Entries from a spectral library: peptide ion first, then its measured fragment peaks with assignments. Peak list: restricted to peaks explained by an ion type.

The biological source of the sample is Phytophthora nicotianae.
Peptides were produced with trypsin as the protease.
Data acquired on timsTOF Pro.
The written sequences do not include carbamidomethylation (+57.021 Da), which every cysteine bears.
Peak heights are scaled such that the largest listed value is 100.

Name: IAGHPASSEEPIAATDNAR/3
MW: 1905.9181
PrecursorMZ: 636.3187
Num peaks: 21
360.199 3 y3
425.717 5 b9++
455.735 5 y9-H2O++
538.745 12 b11++
576.278 21 y5
595.301 14 b12++
629.309 10 y6-H2O
647.316 69 y6
666.336 19 b14++
700.336 3 y7-H2O
716.868 3 b15++
718.350 100 y7
721.367 2 b8
831.448 14 y8
897.437 2 y18++
911.444 5 y9-NH3
928.494 63 y9
979.452 73 b10
1189.609 11 b12
1260.624 63 b13
1906.937 38 p
Reliability: near certain

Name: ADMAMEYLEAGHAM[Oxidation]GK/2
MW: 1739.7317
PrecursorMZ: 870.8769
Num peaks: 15
389.150 1 b4
559.263 1 y5
616.290 3 y6
649.237 2 b6
676.802 3 y12++
687.325 3 y7
752.377 1 y8-CH4SO
816.376 3 y8
862.369 1 p-NH3++
925.387 1 b8
929.453 5 y9
1054.427 2 b9
1092.526 4 y10
1423.643 3 y13
1740.743 100 p
Reliability: near certain

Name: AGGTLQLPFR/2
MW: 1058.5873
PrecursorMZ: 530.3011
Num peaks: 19
322.191 2 y2
330.694 2 y5++
382.211 11 b5-H2O
400.218 6 b5
419.243 51 y3
457.769 3 y8-NH3++
494.788 3 y9++
510.266 2 b6-H2O
528.279 9 b6
532.328 58 y4
623.340 6 b7-H2O
643.359 18 y5-NH3
660.388 100 y5
773.471 67 y6
856.512 2 y7-H2O
874.516 12 y7
931.530 8 y8
970.563 5 y9-H2O
988.565 8 y9
Reliability: near certain

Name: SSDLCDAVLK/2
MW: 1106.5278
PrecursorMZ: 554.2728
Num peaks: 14
272.087 5 b3-H2O
290.102 11 b3
347.105 2 int(CDA)
359.263 3 y3
385.171 2 b4-H2O
510.757 3 y9++
705.364 100 y6
749.275 3 b7
800.438 3 y7-H2O
818.447 59 y7
830.335 3 b8-H2O
848.343 2 b8
933.478 54 y8
1020.516 8 y9
Reliability: near certain